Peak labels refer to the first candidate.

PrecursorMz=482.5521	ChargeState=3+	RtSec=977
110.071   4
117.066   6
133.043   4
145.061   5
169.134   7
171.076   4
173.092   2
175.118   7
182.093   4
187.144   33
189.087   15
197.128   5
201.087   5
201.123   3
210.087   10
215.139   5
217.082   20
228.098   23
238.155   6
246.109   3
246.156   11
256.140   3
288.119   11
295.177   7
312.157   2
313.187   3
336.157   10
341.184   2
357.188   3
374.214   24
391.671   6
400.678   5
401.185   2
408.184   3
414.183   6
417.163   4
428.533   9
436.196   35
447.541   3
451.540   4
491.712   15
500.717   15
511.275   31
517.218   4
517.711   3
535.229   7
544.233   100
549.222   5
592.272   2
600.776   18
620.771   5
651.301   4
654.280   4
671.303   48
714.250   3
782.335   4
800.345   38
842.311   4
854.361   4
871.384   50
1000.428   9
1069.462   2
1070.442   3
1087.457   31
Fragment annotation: y1 +R = 175.118, y2 +A = 246.156, y3 +Q = 374.214, y4 +H = 511.275, y4^2 = 256.140, y5 +C(cam) = 671.303, y5^2 = 336.157, y6 +E = 800.345, y6^2 = 400.678, y7 +A = 871.384, y7^2 = 436.196, y8 +E = 1000.428, y8^2 = 500.717, y9 +S = 1087.457, y9^2 = 544.233, y10^2 +I = 600.776, y11^2 +T = 651.301, b2 +GS = 145.061, b3 +T = 246.109, y3-NH3 = 357.188, y5-NH3 = 654.280, y6-H2O = 782.335, y6-H2O^2 = 391.671, y7-NH3 = 854.361, y8-H2O^2 = 491.712, y9-NH3 = 1070.442, y9-H2O^2 = 535.229, b3-H2O = 228.098, b4-H2O = 341.184, a2 = 117.066, internal ST-H2O = 171.076, internal EA-CO = 173.092, internal TI-CO = 187.144, internal ST = 189.087, internal TI-H2O = 197.128, internal EA = 201.087, internal IS = 201.123, internal TI = 215.139, internal SE = 217.082, internal SEA = 288.119, internal SEAE = 417.163, immonium H = 110.071, immonium C(cam) = 133.043
Candidates:
#1 GSTISEAEC(cam)HQAR [0.99]
PTMs: carbamidomethylation on C9
Molecular formula: C56H92N20O23S
Theoretical neutral mass: 1444.6365 Da
Precursor mass error: -1.4 ppm
Matched intensity: 87%
Bond coverage: 11 of 12
Source protein: PHD finger protein 24 (Phf24, A0A8I6GMB9)
Organism: Rattus norvegicus
Residues the ladder does not order: G1-S2

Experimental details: Derived from Rattus norvegicus. The enzyme used for digestion was trypsin. Measured on Orbitrap Exploris 480 (HCD).